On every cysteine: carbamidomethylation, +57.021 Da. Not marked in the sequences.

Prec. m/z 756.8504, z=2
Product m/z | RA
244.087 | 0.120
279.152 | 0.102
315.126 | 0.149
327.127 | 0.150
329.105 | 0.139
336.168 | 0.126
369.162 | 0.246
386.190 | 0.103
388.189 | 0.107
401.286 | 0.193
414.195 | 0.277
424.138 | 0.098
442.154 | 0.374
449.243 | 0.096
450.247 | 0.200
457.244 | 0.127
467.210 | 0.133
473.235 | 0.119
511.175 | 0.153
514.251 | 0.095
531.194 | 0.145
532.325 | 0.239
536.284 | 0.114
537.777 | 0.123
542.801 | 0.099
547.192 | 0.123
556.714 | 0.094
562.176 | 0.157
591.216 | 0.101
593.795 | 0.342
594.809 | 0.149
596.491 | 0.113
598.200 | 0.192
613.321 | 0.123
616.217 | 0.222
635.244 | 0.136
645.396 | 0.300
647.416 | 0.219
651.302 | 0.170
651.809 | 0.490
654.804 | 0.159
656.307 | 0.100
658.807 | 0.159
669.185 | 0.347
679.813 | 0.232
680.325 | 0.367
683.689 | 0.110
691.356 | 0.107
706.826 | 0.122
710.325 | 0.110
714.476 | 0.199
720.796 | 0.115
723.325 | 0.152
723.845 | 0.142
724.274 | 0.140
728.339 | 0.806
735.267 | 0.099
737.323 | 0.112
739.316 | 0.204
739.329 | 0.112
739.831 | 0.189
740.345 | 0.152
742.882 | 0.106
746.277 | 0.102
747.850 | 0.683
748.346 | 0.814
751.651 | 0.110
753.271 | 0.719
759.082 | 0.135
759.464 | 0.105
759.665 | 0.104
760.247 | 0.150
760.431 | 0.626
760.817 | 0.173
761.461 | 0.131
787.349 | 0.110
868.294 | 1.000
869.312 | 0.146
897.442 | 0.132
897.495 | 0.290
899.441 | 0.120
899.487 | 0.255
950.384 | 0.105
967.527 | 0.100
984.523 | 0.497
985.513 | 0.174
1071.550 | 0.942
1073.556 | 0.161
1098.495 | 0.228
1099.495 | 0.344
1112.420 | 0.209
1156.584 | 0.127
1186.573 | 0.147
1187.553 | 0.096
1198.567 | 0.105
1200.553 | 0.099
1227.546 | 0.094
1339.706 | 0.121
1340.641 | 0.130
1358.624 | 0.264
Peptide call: GPGDDSSHDLMLLR 99%
PTMs: none; Calculated monoisotopic mass: 1511.7038 Da; Share of listed intensity explained: 49%; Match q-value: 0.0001; Observed mass: 1511.686 Da; Termini: one end was not made by the enzyme
Marked peaks: y3 = 401.286, y4 = 532.325, y5 = 645.396, y6 = 760.431, y7 = 897.495, y7^2 = 449.243, y8 = 984.523, y9 = 1071.550, y9^2 = 536.284, y10 = 1186.573, y10^2 = 593.795, y11^2 = 651.302, y12 = 1358.624, y12^2 = 679.813, y13^2 = 728.339, b4 = 327.127, b5 = 442.154, b7 = 616.217, b8 = 753.271, b9 = 868.294, b11 = 1112.420, b11^2 = 556.714, y12-18 = 1340.641, b5-18 = 424.138, b6-18 = 511.175, b7-18 = 598.200, b8-18 = 735.267, prec-18^2 = 747.850, prec-17^2 = 748.346, int. DLML = 473.235

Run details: Sample details: organism: Macaca fascicularis; material: sperm. The proteins underwent trypsin digestion. These spectra were measured on timsTOF Pro.